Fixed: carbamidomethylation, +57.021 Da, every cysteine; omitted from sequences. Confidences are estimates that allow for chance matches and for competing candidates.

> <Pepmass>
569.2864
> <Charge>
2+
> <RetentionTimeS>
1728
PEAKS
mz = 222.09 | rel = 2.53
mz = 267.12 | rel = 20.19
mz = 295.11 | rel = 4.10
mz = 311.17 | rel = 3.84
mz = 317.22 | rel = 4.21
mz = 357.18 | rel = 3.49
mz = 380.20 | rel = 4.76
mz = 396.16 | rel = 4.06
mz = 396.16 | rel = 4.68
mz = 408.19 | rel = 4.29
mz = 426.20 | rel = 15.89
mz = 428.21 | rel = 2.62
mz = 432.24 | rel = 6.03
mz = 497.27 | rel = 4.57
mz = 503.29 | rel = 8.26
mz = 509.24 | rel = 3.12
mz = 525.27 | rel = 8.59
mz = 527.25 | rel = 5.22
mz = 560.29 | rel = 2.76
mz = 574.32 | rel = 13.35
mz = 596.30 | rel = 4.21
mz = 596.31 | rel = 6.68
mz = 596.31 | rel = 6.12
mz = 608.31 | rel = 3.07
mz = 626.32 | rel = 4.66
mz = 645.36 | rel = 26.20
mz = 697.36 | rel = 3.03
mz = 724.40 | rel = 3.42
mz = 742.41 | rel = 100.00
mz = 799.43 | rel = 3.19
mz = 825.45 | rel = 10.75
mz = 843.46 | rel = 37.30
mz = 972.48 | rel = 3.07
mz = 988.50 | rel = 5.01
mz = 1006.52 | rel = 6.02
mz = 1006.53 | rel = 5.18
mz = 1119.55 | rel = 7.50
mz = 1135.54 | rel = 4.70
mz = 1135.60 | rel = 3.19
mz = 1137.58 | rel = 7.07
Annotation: 317.22 -> y3 +VAK | 432.24 -> y4 +D | 503.29 -> y5 +A | 574.32 -> y6 +A | 645.36 -> y7 +A | 742.41 -> y8 +P | 843.46 -> y9 +T | 1006.52 -> y10 +Y | 295.11 -> b2 +MY | 396.16 -> b3 +T | 724.40 -> y8-H2O | 825.45 -> y9-H2O | 988.50 -> y10-H2O | 267.12 -> a2 | 311.17 -> int PAAA | 357.18 -> int AADV | 426.20 -> int PAAAD | 525.27 -> int PAAADV
Candidate peptides: {"MYTPAAADVAK": "confident"}
Modified residues: none
Elemental formula: C50H80N12O16S
Error: +4.1 ppm
Bond coverage: 8 of 10
Taxon: Chryseobacterium nematophagum
Observed mass: 1136.558 Da
Stretches of unproven order: V9-K11

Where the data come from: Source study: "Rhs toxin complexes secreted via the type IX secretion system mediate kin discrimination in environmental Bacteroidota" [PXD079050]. Derived from Chryseobacterium nematophagum. Sample details: material: culture supernatant (secreted proteins); time: overnight culture; extract: TCA precipitation. The protein sample was treated with trypsin for digestion. Measurements were performed with timsTOF HT as the instrument.